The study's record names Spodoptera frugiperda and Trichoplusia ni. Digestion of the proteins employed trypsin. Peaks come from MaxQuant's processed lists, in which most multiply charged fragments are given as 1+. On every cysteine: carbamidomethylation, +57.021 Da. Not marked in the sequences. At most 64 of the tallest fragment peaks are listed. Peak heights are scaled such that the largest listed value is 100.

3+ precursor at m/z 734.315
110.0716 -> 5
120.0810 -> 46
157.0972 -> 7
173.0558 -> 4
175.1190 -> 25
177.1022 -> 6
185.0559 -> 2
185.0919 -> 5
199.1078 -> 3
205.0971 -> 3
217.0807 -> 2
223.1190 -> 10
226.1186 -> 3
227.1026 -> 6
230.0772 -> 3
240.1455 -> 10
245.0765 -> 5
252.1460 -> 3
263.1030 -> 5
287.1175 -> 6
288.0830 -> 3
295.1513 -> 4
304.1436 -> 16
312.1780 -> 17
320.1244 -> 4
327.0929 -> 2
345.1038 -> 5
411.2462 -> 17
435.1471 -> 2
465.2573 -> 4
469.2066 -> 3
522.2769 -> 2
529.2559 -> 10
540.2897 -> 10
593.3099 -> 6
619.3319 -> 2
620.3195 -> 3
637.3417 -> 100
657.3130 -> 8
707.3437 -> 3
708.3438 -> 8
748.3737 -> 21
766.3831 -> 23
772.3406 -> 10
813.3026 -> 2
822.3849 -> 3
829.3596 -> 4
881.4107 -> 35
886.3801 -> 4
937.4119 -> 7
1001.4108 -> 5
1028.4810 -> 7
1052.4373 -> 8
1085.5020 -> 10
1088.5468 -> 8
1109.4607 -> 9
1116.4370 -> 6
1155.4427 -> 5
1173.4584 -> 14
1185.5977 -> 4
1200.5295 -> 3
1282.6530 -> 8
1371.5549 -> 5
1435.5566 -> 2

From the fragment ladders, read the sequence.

Precursor neutral mass is 2199.923 Da (m/z 734.315, charge state 3+).

Beginning at water plus a proton (19.018), read the y ions from the C-terminus:
y1 175.1190: +156.1012 = R
y2 312.1780: +137.0590 = H
y3 411.2462: +99.0682 = V
y4 540.2897: +129.0435 = E
y5 637.3417: +97.0520 = P
y6 766.3831: +129.0414 = E
y7 881.4107: +115.0276 = D
y8 1028.4810: +147.0703 = F
y9 1085.5020: +57.0210 = G
y10 1200.5295: +115.0275 = D
Between the last y ion and the whole peptide (MH+): 1000.40 = a gap that this step does not resolve

b-ion series, N-terminus onward, starting at 1.007 (a proton):
b2 304.1436: +303.1363 = a gap that could be M(+15.99) + R
b4 529.2559: +225.1123 = a gap that could be P + Q
b5 657.3130: +128.0571 = Q
b6 772.3406: +115.0276 = a gap consistent with D
b7 829.3596: +57.0190 = G
b8 886.3801: +57.0205 = G
b9 1001.4108: +115.0307 = D
b10 1116.4370: +115.0262 = D
b11 1173.4584: +57.0214 = G
b13 1435.5566: +262.0982 = a gap that could be D + F, or M + M

These singly charged ions give only part of the sequence: (303.1363 Da)(225.1123 Da)Q(115.0276 Da)GGDDGFDEPEVHR.

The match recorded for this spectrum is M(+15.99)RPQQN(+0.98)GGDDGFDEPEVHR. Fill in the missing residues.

Gap 303.1363 -> M(+15.99)R (303.137)
Gap 225.1123 -> PQ (225.111)
Gap 115.0276 -> N(+0.98) (115.027)
Calculated mass 2199.924 Da; observed 2199.923 Da.

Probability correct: 98%
Peak annotations: 175.1190 y1, 312.1780 y2, 411.2462 y3, 540.2897 y4, 637.3417 y5, 766.3831 y6, 881.4107 y7, 1028.4810 y8, 1085.5020 y9, 1200.5295 y10, 304.1436 b2, 529.2559 b4, 657.3130 b5, 772.3406 b6, 829.3596 b7, 886.3801 b8, 1001.4108 b9, 1116.4370 b10, 1173.4584 b11, 1435.5566 b13, 295.1513 y2-NH3, 522.2769 y4-H2O, 619.3319 y5-H2O, 620.3195 y5-NH3, 748.3737 y6-H2O, 240.1455 b2-CH4SO, 287.1175 b2-NH3, 465.2573 b4-CH4SO, 708.3438 b6-CH4SO, 822.3849 b8-CH4SO, 937.4119 b9-CH4SO, 1052.4373 b10-CH4SO, 1109.4607 b11-CH4SO, 1155.4427 b11-H2O, 1371.5549 b13-CH4SO, 173.0558 int N(+0.98)G, 177.1022 int GF-CO, 199.1078 int EP-CO, 205.0971 int GF, 217.0807 int DE-CO, 226.1186 int PQ, 227.1026 int EP, 230.0772 int N(+0.98)GG, 245.0765 int DE, 263.1030 int FD, 288.0830 int GDD, 320.1244 int DGF, 345.1038 int N(+0.98)GGD, 469.2066 int PQQN(+0.98), 110.0716 H immonium, 120.0810 F immonium